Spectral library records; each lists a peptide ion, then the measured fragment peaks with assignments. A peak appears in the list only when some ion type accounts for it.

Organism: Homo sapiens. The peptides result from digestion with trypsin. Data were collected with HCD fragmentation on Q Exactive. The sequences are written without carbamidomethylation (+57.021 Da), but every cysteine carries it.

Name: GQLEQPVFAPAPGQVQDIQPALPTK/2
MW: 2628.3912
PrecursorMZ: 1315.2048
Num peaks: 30
186.086 158 b2
197.127 149 PV internal
243.132 147 LE internal
282.180 79 PAL internal
283.139 140 PGQ internal
299.169 123 b3
344.196 142 PVF internal
345.211 431 y3
371.189 176 QLE internal
382.206 93 PGQV internal
411.187 86 b4-NH3
415.231 97 PVFA internal
428.214 104 b4
458.293 70 y4
550.294 83 PAPGQV internal
556.270 93 b5
625.292 146 PGQVQD internal
626.384 411 y6
737.415 165 y7-NH3
752.380 89 b7
754.443 125 y7
867.539 77 y8
899.454 102 b8
970.496 157 b9
1491.804 548 y14
1562.839 103 y15
1659.895 999 y16
1730.936 371 y17
1877.992 116 y18
2074.154 273 y20
Confidence: 0.99

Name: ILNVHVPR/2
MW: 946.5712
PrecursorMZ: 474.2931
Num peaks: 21
70.065 164 immonium P
72.081 188 immonium V
86.097 999 immonium L/I
110.071 100 immonium H
175.119 100 y1
199.180 234 a2
200.139 84 LN-CO internal
227.174 112 b2
228.133 65 LN internal
237.133 34 VH internal
254.652 93 y4^2+
272.172 148 y2
341.217 56 b3
351.175 37 NVH internal
371.239 82 y3
417.749 65 y7^2+
508.298 181 y4
560.313 31 b5-NH3
607.365 68 y5
721.408 206 y6
834.491 41 y7
Confidence: 0.99

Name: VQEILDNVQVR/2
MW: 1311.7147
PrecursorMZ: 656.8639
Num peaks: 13
101.071 484 immonium Q
175.118 339 y1
211.107 250 b2-NH3
228.133 158 b2
274.186 268 y2
339.165 782 b3-H2O
357.176 586 b3
452.246 144 b4-H2O
470.256 132 b4
713.353 172 y6-NH3
730.381 721 y6
843.464 999 y7
956.548 429 y8
Confidence: 0.99